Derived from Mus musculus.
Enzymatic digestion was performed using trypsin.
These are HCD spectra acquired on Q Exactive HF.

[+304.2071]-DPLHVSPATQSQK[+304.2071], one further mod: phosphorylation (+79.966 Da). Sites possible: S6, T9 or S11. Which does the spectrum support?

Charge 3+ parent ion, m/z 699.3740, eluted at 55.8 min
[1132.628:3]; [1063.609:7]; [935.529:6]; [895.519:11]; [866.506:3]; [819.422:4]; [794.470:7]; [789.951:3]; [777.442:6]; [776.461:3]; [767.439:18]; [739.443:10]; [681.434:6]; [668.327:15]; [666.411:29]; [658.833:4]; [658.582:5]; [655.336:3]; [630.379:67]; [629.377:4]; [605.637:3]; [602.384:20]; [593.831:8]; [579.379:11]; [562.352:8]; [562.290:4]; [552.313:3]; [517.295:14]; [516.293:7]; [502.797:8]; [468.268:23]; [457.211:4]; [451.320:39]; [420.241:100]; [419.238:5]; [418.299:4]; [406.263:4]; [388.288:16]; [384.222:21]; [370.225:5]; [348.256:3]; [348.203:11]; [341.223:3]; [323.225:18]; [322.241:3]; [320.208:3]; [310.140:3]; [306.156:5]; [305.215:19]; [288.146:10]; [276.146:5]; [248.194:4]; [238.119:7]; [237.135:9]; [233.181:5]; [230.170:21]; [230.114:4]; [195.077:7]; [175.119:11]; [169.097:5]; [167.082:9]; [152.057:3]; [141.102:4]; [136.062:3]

y5 at 895.519 and y7 at 1063.609 can be explained by S6 but not by T9. The ions y3 at 666.411, y4 at 794.470 and y5 at 895.519 fit S6 and not S11. The site turns out to be S6: [+304.2071]-DPLHVS[+79.9663]PATQSQK[+304.2071].

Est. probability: 99%
Ion assignments:
mz,ion
141.102,internal PA-CO
169.097,internal PA
230.114,internal TQ
237.135,internal HV
305.215,intact tag
348.203,internal PLH
384.222,b4++
420.241,b1
451.320,y1
468.268,b6-H3PO4++
517.295,b2
552.313,b8-H3PO4++
562.352,y2-NH3
579.379,y2
602.384,a3
630.379,b3
666.411,y3
739.443,a4
767.439,b4
776.461,y4-H2O
777.442,y4-NH3
789.951,y12-H3PO4++
794.470,y4
866.506,b5
895.519,y5
935.529,b6-H3PO4
1063.609,y7
1132.628,y8-H3PO4